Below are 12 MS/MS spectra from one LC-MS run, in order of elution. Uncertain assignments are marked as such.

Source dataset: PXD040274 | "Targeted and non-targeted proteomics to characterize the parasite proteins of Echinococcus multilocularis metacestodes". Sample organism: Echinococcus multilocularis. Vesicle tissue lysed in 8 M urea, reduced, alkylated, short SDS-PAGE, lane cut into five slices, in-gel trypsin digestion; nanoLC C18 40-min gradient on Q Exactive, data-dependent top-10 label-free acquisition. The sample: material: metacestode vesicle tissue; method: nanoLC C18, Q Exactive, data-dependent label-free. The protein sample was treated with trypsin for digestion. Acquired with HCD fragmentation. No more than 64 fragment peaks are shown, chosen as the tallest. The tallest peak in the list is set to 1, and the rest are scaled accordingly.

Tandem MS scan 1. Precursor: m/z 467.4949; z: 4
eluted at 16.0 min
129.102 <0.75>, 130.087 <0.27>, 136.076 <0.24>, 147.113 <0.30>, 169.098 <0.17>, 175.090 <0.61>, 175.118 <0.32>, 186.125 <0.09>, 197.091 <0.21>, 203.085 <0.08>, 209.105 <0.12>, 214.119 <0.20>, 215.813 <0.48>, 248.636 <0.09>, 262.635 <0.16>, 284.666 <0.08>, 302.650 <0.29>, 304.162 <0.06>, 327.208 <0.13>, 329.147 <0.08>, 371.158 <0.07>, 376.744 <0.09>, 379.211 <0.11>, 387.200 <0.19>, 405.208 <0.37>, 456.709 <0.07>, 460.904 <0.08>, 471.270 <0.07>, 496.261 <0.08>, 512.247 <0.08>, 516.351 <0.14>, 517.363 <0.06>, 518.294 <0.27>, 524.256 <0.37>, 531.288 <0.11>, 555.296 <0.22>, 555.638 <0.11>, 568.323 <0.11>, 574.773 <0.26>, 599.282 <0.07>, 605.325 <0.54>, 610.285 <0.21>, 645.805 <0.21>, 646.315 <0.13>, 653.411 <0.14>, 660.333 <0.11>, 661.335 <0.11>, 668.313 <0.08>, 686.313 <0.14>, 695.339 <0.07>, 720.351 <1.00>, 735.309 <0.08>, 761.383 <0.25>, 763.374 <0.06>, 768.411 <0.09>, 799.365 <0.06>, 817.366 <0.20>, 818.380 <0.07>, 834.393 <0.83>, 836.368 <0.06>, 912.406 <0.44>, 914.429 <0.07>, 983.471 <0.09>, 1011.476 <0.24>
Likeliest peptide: AMPREESSPEVHAAVKK with an M+1 precursor [0.85]; alternatively none of these [0.15]
Annotation: 147.113 = y1; 516.351 = y5; 653.411 = y6; 327.208 = y6 2+; 376.744 = y7 2+; 555.296 = y15 3+; 203.085 = b2; 129.102 = y1-H2O; 130.087 = y1-NH3; 175.090 = a2

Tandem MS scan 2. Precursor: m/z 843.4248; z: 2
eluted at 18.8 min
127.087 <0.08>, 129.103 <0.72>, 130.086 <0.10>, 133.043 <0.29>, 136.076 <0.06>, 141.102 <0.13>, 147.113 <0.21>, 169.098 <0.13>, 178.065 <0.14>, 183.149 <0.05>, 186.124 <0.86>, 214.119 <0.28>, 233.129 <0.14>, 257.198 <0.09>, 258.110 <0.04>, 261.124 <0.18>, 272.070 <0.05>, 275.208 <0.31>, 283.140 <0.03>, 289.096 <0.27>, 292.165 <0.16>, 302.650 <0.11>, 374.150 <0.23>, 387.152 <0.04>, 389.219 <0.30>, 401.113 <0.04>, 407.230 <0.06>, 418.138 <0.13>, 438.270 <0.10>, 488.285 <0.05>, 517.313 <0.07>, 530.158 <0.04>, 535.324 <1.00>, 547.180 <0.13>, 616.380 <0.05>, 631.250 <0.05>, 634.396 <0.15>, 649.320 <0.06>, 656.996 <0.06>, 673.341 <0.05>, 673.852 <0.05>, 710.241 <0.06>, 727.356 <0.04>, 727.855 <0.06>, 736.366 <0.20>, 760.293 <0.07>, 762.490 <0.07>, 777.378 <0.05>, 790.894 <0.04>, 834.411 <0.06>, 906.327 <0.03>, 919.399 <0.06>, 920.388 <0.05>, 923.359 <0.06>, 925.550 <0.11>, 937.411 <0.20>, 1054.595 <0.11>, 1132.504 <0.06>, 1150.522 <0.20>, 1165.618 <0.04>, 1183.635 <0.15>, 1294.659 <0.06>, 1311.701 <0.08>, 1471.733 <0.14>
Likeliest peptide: NVC(+57.02)QEEYKVPYKK with an M+1 precursor [0.99]
Annotation: 147.113 = y1; 275.208 = y2; 438.270 = y3; 535.324 = y4; 634.396 = y5; 762.490 = y6; 925.550 = y7; 1054.595 = y8; 1183.635 = y9; 1311.701 = y10; 1471.733 = y11; 736.366 = y11 2+; 214.119 = b2; 374.150 = b3; 631.250 = b5; 760.293 = b6; 923.359 = b7; 1150.522 = b9; 129.103 = y1-H2O; 130.086 = y1-NH3; 257.198 = y2-H2O; 517.313 = y4-H2O; 1165.618 = y9-H2O; 1294.659 = y10-NH3; 727.356 = y11-H2O 2+; 727.855 = y11-NH3 2+; 906.327 = b7-NH3; 1132.504 = b9-H2O; 186.124 = a2; 834.411 = precursor-NH3 2+; 233.129 = int PY-CO; 258.110 = int QE; 261.124 = int PY; 289.096 = int C(+57.02)Q; 292.165 = int YK; 387.152 = int QEE; 389.219 = int PYK; 418.138 = int C(+57.02)QE; 488.285 = int YKVP; 547.180 = int C(+57.02)QEE; 133.043 = immonium C(cam); 136.076 = immonium Y

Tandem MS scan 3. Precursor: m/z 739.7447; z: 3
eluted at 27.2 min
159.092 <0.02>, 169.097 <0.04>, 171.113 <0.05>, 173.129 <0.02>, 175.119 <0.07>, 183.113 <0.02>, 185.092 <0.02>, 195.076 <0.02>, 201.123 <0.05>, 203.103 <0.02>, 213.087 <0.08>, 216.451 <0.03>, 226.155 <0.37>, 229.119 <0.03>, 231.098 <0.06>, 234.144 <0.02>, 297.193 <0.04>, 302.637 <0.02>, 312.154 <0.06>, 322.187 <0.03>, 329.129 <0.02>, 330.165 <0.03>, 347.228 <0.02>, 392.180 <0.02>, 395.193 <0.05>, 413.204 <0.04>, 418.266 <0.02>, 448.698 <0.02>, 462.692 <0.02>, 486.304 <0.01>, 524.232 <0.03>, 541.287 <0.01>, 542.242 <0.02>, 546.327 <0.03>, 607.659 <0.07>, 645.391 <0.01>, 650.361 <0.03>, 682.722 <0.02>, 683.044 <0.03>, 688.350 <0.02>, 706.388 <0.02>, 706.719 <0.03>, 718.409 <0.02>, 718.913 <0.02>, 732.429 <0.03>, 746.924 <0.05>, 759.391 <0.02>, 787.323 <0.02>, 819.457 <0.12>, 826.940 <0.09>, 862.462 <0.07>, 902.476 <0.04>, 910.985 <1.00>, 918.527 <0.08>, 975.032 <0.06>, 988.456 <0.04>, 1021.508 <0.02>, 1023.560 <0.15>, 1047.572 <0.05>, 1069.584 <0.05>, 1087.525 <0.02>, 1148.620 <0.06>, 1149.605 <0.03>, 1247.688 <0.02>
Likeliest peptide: VAPKPAC(+57.02)GPLRPIVNC(+57.02)PTLR with an M+1 precursor [0.99]
Annotation: 175.119 = y1; 486.304 = y4; 1069.584 = y9; 718.409 = y12 2+; 746.924 = y13 2+; 826.940 = y14 2+; 862.462 = y15 2+; 910.985 = y16 2+; 975.032 = y17 2+; 650.361 = y17 3+; 1023.560 = y18 2+; 706.388 = y19 3+; 171.113 = b2; 902.476 = y16-NH3 2+; 169.097 = int AP; 226.155 = int PK; 297.193 = int APK; 329.129 = int PAC(+57.02); 706.719 = y19 3+ 13C; 718.913 = y12 2+ 13C

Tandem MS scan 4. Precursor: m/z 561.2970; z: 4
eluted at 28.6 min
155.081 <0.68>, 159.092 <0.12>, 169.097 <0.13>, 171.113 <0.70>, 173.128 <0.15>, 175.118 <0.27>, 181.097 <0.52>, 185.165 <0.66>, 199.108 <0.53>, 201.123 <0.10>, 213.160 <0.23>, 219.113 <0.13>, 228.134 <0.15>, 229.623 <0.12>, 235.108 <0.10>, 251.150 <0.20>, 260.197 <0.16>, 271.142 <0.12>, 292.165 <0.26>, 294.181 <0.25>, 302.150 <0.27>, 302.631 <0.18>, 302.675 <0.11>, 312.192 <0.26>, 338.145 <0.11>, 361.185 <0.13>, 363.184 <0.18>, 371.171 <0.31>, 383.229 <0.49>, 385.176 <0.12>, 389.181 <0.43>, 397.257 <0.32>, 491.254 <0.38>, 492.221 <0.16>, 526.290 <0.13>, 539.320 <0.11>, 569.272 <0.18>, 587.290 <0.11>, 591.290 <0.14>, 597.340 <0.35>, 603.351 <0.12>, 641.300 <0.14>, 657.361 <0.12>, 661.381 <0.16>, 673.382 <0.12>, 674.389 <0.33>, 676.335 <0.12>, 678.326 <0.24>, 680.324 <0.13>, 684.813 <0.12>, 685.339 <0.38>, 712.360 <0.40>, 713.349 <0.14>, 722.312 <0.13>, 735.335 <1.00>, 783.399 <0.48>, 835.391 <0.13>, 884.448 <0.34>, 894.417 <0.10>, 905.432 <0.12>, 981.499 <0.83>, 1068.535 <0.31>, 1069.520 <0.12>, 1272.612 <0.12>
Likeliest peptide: YKPTIAPTPGFSPTADAEHLK with an M+1 precursor [0.99]
Annotation: 260.197 = y2; 397.257 = y3; 597.340 = y5; 712.360 = y6; 783.399 = y7; 884.448 = y8; 981.499 = y9; 491.254 = y9 2+; 1068.535 = y10; 1272.612 = y12; 685.339 = y13 2+; 292.165 = b2; 603.351 = b5; 674.389 = b6; 676.335 = y13-H2O 2+; 657.361 = b6-NH3; 294.181 = int PTI-H2O; 302.150 = int PGF; 312.192 = int PTI; 338.145 = int AEH; 383.229 = int PTIA; 389.181 = int PGFS

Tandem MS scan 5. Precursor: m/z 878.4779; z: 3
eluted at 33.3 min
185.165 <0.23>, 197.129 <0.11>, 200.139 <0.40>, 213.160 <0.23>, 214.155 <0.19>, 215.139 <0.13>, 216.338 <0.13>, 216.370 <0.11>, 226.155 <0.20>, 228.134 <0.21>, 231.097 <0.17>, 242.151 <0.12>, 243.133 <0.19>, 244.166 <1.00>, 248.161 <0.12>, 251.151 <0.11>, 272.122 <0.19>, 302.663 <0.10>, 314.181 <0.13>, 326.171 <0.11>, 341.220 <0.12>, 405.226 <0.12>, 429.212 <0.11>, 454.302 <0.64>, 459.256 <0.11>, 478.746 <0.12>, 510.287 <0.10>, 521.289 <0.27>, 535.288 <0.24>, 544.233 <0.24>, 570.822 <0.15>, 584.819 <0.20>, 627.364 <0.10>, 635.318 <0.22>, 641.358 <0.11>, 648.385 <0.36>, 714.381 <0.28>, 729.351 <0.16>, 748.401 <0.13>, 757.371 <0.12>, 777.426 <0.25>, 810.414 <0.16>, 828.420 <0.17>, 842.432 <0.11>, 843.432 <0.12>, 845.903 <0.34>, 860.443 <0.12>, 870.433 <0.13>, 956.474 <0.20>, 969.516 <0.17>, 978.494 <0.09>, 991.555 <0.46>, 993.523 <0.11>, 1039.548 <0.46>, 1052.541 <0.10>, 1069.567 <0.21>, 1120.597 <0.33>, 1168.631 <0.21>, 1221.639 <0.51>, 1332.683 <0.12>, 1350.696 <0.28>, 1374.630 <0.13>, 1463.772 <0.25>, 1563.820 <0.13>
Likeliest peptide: AKNDDGKVQIVLETELTEGHPLPK with an M+2 precursor [0.99]
Annotation: 244.166 = y2; 454.302 = y4; 648.385 = y6; 777.426 = y7; 991.555 = y9; 1120.597 = y10; 1221.639 = y11; 1350.696 = y12; 1463.772 = y13; 200.139 = b2; 314.181 = b3; 429.212 = b4; 544.233 = b5; 729.351 = b7; 828.420 = b8; 956.474 = b9; 478.746 = b9 2+; 1069.567 = b10; 535.288 = b10 2+; 1168.631 = b11; 584.819 = b11 2+; 641.358 = b12 2+; 226.155 = y2-H2O; 1332.683 = y12-H2O; 810.414 = b8-H2O; 1052.541 = b10-NH3; 185.165 = int IV-CO; 197.129 = int LT-H2O; 213.160 = int IV; 214.155 = int QI-CO; 215.139 = int LT; 228.134 = int VQ; 231.097 = int ET; 242.151 = int QI; 243.133 = int LE; 341.220 = int VQI; 405.226 = int GHPL

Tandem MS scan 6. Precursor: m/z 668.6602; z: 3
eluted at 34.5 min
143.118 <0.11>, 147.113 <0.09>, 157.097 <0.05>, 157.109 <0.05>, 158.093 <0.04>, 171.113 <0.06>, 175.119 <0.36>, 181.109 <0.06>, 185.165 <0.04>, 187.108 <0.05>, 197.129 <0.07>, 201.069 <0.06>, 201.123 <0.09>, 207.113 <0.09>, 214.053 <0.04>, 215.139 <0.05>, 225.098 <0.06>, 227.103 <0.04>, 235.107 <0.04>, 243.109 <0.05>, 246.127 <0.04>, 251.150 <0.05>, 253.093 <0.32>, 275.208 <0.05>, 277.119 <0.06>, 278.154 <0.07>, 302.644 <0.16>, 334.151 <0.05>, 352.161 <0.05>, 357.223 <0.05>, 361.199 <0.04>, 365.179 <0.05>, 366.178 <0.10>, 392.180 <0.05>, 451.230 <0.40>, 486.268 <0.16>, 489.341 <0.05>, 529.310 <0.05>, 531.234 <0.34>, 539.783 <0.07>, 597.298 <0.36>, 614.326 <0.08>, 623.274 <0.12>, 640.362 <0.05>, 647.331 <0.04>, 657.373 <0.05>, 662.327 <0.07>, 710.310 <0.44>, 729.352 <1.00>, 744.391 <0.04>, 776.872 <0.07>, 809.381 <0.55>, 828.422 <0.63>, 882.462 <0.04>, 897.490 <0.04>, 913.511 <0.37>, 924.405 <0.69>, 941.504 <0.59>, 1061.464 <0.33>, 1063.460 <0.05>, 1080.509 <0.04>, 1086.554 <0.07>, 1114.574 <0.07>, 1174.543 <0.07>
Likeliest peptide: RSLEQDVIHDVSGDFER with an M+2 precursor [0.99]
Annotation: 175.119 = y1; 451.230 = y3; 623.274 = y5; 710.310 = y6; 809.381 = y7; 924.405 = y8; 1061.464 = y9; 531.234 = y9 2+; 1174.543 = y10; 357.223 = b3; 486.268 = b4; 614.326 = b5; 729.352 = b6; 365.179 = b6 2+; 828.422 = b7; 941.504 = b8; 539.783 = b9 2+; 597.298 = b10 2+; 157.109 = y1-H2O; 158.093 = y1-NH3; 913.511 = a8; 187.108 = int VS; 201.123 = int SL; 225.098 = int HD-CO; 251.150 = int IH; 253.093 = int HD; 277.119 = int FE; 352.161 = int HDV; 366.178 = int IHD

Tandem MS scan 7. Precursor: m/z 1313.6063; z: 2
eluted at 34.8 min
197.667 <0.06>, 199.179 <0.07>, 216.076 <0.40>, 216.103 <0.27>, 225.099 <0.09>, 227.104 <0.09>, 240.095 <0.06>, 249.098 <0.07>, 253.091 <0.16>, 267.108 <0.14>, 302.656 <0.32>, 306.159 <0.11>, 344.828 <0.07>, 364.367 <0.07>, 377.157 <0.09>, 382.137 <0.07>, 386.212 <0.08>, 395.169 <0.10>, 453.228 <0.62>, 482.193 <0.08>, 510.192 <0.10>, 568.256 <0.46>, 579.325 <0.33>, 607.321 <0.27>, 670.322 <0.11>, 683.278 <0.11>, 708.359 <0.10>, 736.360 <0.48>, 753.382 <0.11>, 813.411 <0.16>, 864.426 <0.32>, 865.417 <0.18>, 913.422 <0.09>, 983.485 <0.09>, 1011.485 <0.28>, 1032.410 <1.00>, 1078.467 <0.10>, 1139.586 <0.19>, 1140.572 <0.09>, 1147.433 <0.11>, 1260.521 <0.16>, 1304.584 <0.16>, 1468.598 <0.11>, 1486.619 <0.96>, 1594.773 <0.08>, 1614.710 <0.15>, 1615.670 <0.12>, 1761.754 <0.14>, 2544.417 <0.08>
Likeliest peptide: LLQDHEQFKPEIDGYEDDFMR with an M+1 precursor [0.99]
Annotation: 306.159 = y2; 453.228 = y3; 568.256 = y4; 683.278 = y5; 1032.410 = y8; 1147.433 = y9; 1260.521 = y10; 1486.619 = y12; 1614.710 = y13; 1761.754 = y14; 1078.467 = y17 2+; 607.321 = b5; 736.360 = b6; 864.426 = b7; 1011.485 = b8; 1139.586 = b9; 1468.598 = y12-H2O; 199.179 = a2; 579.325 = a5; 1304.584 = precursor-NH3 2+; 225.099 = int DH-CO; 227.104 = int PE; 249.098 = int HE-H2O; 253.091 = int DH; 267.108 = int HE; 377.157 = int HEQ-H2O; 382.137 = int DHE; 395.169 = int HEQ; 510.192 = int QDHE

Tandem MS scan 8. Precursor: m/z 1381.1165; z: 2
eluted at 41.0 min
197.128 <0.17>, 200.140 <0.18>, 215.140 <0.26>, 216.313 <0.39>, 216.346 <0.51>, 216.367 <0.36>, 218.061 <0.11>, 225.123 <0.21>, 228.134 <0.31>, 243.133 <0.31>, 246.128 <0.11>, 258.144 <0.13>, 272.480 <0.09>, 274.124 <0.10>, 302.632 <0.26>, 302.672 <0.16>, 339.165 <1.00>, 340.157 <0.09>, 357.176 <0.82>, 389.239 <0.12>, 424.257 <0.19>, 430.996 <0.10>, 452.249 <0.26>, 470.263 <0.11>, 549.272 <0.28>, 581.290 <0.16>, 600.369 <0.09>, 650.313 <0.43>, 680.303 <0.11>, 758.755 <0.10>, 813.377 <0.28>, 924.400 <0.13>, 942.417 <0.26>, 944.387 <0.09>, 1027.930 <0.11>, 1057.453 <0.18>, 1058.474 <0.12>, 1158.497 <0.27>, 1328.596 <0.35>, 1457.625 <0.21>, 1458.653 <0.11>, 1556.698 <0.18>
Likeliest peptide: ELNLEGC(+57.02)SATEVEGLTDEYTC(+57.02)LEK with an M+1 precursor [0.99]
Annotation: 389.239 = y3; 549.272 = y4; 650.313 = y5; 813.377 = y6; 942.417 = y7; 1057.453 = y8; 1158.497 = y9; 1328.596 = y11; 1457.625 = y12; 1556.698 = y13; 243.133 = b2; 357.176 = b3; 470.263 = b4; 258.144 = y2-H2O; 924.400 = y7-H2O; 225.123 = b2-H2O; 339.165 = b3-H2O; 452.249 = b4-H2O; 581.290 = b5-H2O; 215.140 = a2; 200.140 = int LN-CO; 218.061 = int GC(+57.02); 228.134 = int LN

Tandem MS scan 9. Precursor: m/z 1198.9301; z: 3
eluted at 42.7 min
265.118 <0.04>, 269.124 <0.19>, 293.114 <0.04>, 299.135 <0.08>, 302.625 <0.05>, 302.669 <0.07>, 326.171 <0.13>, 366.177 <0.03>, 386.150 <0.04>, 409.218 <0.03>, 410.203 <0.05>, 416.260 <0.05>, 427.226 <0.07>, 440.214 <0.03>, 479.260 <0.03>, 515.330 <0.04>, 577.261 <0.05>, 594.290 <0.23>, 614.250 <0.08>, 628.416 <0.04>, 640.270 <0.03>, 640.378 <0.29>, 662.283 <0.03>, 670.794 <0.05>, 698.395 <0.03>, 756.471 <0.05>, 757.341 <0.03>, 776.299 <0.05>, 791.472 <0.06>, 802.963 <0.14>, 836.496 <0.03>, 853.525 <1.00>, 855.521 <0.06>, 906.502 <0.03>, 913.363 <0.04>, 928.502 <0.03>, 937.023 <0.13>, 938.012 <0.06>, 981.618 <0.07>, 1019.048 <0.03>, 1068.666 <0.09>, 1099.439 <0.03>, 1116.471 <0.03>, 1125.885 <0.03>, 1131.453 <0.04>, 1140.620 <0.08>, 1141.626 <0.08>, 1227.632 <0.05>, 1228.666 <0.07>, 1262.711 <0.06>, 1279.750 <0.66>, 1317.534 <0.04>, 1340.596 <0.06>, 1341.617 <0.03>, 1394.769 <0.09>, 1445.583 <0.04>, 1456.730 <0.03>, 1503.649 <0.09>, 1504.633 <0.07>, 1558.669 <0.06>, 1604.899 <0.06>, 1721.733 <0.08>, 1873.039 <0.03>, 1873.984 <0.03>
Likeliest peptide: AFPQC(+57.02)QFDHWQLYPGNPLDPNSKPGALVAGIR with an M+1 precursor [0.90]
Annotation: 416.260 = y4; 515.330 = y5; 628.416 = y6; 756.471 = y8; 853.525 = y9; 981.618 = y10; 1068.666 = y11; 1279.750 = y13; 640.378 = y13 2+; 1394.769 = y14; 1604.899 = y16; 802.963 = y16 2+; 1873.039 = y19; 937.023 = y19 2+; 1131.453 = b9; 1317.534 = b10; 1445.583 = b11; 1558.669 = b12; 1721.733 = b13; 836.496 = y9-NH3; 1262.711 = y13-NH3; 928.502 = y19-NH3 2+; 269.124 = int PGN; 299.135 = int PNS; 326.171 = int PLD; 366.177 = int PGNP; 386.150 = int PQC(+57.02); 427.226 = int PNSK; 440.214 = int NPLD; 479.260 = int PGNPL; 594.290 = int PGNPLD; 776.299 = int PQC(+57.02)QFD

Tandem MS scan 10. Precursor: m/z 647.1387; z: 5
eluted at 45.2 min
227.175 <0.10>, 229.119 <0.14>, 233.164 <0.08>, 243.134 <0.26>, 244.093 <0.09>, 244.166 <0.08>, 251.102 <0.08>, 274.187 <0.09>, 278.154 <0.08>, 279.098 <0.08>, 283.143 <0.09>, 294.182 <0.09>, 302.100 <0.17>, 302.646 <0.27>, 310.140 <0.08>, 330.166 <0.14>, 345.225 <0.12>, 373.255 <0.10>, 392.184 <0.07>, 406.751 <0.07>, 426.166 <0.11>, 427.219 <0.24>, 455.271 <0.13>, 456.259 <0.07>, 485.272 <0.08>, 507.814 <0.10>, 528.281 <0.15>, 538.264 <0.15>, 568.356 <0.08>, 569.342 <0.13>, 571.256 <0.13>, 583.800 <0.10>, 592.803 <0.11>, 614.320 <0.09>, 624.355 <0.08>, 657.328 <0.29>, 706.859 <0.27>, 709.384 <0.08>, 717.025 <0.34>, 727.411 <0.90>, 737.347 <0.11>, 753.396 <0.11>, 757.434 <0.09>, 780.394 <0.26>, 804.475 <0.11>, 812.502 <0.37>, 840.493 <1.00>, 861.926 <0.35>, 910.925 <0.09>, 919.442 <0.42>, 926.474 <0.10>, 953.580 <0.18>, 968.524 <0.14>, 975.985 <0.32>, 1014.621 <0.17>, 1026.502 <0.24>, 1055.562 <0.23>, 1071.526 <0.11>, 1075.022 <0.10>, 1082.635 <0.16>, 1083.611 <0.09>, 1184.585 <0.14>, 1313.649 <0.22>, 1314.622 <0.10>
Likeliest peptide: GREILTGILEPTLDYFVEESKSENHVVR with an M+1 precursor [0.99]
Annotation: 274.187 = y2; 373.255 = y3; 624.355 = y5; 753.396 = y6; 968.524 = y8; 1055.562 = y9; 528.281 = y9 2+; 1184.585 = y10; 592.803 = y10 2+; 1313.649 = y11; 657.328 = y11 2+; 706.859 = y12 2+; 780.394 = y13 2+; 861.926 = y14 2+; 919.442 = y15 2+; 975.985 = y16 2+; 1026.502 = y17 2+; 1075.022 = y18 2+; 717.025 = y18 3+; 456.259 = b4; 569.342 = b5; 727.411 = b7; 840.493 = b8; 953.580 = b9; 1082.635 = b10; 583.800 = y10-H2O 2+; 910.925 = y15-NH3 2+; 812.502 = a8; 227.175 = int IL; 229.119 = int LD; 243.134 = int EI; 244.093 = int EN; 251.102 = int DY-CO; 279.098 = int DY; 330.166 = int TLD; 392.184 = int LDY; 426.166 = int DYF; 427.219 = int PTLD; 737.347 = int PTLDYF

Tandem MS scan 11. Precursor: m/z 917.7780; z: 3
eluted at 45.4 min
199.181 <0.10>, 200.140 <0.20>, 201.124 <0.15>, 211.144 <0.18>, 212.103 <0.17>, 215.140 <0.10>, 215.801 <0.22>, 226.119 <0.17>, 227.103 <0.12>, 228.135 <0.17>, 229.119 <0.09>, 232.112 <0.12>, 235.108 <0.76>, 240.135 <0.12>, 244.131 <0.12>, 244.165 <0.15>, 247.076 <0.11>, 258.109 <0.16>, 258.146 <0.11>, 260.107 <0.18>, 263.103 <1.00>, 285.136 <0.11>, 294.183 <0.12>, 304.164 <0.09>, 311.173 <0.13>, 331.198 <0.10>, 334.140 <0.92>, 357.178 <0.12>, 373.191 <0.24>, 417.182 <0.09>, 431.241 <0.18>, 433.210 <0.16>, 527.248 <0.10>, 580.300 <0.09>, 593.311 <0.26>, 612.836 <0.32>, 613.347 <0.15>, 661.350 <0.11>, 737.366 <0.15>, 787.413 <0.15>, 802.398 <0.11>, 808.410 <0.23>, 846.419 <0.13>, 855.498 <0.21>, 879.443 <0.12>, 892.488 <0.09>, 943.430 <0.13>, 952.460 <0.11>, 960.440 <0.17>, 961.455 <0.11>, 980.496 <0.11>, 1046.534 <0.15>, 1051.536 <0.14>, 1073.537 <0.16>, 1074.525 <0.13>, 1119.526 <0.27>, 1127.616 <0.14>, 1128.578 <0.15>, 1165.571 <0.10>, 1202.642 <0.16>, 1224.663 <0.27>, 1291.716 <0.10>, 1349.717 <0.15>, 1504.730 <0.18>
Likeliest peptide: DFAVMDIDKPIPN(+0.98)GADELFMVHFK with an M+1 precursor [0.65]; alternatively DFAVMDIDKPIPNGADELFMVHFK with an M+2 precursor [0.25]
Deamidation and a 13C precursor both add about 1 Da.
Annotation for the leading candidate: 294.183 = y2; 431.241 = y3; 661.350 = y5; 808.410 = y6; 1165.571 = y9; 263.103 = b2; 334.140 = b3; 433.210 = b4; 235.108 = a2; 417.182 = int AVMD

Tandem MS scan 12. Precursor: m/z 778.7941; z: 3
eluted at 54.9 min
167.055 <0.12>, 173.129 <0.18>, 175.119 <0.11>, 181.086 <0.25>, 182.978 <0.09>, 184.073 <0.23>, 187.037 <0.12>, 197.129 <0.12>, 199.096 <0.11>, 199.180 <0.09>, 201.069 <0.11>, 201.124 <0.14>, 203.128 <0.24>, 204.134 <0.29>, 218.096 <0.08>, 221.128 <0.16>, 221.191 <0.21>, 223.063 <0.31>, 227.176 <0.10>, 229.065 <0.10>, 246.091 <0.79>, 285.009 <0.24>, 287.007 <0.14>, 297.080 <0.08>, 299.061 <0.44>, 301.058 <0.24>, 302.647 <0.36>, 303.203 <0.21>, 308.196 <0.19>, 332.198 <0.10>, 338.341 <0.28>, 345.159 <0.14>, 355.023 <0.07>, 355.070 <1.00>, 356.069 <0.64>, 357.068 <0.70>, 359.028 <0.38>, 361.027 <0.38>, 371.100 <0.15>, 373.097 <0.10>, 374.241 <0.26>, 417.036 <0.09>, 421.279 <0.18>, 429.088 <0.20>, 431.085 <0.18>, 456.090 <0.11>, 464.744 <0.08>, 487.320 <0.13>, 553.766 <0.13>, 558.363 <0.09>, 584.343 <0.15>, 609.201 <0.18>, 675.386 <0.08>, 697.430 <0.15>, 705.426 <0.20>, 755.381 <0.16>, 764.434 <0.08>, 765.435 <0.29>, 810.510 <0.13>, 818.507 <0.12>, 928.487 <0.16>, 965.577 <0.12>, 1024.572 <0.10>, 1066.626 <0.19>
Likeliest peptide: MNVPPIIYLLITFLFALAVGK with an M+1 precursor [0.99]
Annotation: 204.134 = y2; 303.203 = y3; 374.241 = y4; 487.320 = y5; 558.363 = y6; 705.426 = y7; 818.507 = y8; 965.577 = y9; 1066.626 = y10; 246.091 = b2; 345.159 = b3; 765.435 = b7; 928.487 = b8; 229.065 = b2-NH3; 1024.572 = b9-NH3; 218.096 = a2; 308.196 = int PPI; 332.198 = int LFA; 421.279 = int PPII; 584.343 = int PPIIY; 697.430 = int PPIIYL